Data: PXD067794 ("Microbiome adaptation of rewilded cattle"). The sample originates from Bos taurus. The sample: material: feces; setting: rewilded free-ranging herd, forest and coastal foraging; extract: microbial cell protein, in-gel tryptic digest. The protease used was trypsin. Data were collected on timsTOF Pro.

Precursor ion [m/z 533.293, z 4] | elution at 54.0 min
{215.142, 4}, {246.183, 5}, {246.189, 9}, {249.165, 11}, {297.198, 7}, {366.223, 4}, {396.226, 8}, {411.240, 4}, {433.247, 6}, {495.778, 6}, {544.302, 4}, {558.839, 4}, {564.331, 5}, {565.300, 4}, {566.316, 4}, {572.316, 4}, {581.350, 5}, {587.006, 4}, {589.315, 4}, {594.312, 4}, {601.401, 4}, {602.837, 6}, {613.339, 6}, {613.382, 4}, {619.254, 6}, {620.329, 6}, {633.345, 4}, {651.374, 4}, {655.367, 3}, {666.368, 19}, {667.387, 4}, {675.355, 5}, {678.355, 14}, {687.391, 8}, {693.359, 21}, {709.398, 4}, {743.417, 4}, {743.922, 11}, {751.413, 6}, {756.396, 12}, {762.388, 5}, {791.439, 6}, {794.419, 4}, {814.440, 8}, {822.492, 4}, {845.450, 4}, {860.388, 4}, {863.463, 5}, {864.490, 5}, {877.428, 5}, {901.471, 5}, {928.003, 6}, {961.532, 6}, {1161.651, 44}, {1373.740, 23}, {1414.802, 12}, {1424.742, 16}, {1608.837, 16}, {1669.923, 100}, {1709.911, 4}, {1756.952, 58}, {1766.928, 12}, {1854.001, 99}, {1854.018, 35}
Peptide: YLPSPAKPDPSIFKDLDVK (almost certain, 99%)
Modified residues: none
Calculated monoisotopic mass: 2129.1409 Da
Intensity explained: 49%
Bonds covered: 9 of 18
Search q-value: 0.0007
Observed mass: 2129.143 Da
Residues the ladder does not order: Y1-L2, P5-A6, P8-D9, P10-I12, F13-K14, D15-D17, V18-K19
Ion assignments:
{215.142, 4} [unknown], {246.183, 5} [y2], {246.189, 9} [unknown], {249.165, 11} [unknown], {297.198, 7} [unknown], {366.223, 4} [unknown], {396.226, 8} [unknown], {411.240, 4} [unknown], {433.247, 6} [unknown], {495.778, 6} [unknown], {544.302, 4} [unknown], {558.839, 4} [unknown], {564.331, 5} [unknown], {565.300, 4} [unknown], {566.316, 4} [unknown], {572.316, 4} [y10-H2O(2+)], {581.350, 5} [unknown], {587.006, 4} [unknown], {589.315, 4} [y5], {594.312, 4} [unknown], {601.401, 4} [unknown], {602.837, 6} [unknown], {613.339, 6} [unknown], {613.382, 4} [unknown], {619.254, 6} [unknown], {620.329, 6} [unknown], {633.345, 4} [unknown], {651.374, 4} [unknown], {655.367, 3} [unknown], {666.368, 19} [unknown], {667.387, 4} [unknown], {675.355, 5} [unknown], {678.355, 14} [y12-H2O(2+)], {687.391, 8} [unknown], {693.359, 21} [unknown], {709.398, 4} [unknown], {743.417, 4} [unknown], {743.922, 11} [unknown], {751.413, 6} [y13(2+)], {756.396, 12} [unknown], {762.388, 5} [unknown], {791.439, 6} [unknown], {794.419, 4} [unknown], {814.440, 8} [unknown], {822.492, 4} [unknown], {845.450, 4} [unknown], {860.388, 4} [unknown], {863.463, 5} [unknown], {864.490, 5} [y7], {877.428, 5} [unknown], {901.471, 5} [unknown], {928.003, 6} [unknown], {961.532, 6} [unknown], {1161.651, 44} [y10], {1373.740, 23} [y12], {1414.802, 12} [unknown], {1424.742, 16} [unknown], {1608.837, 16} [unknown], {1669.923, 100} [y15], {1709.911, 4} [unknown], {1756.952, 58} [y16], {1766.928, 12} [unknown], {1854.001, 99} [y17], {1854.018, 35} [unknown]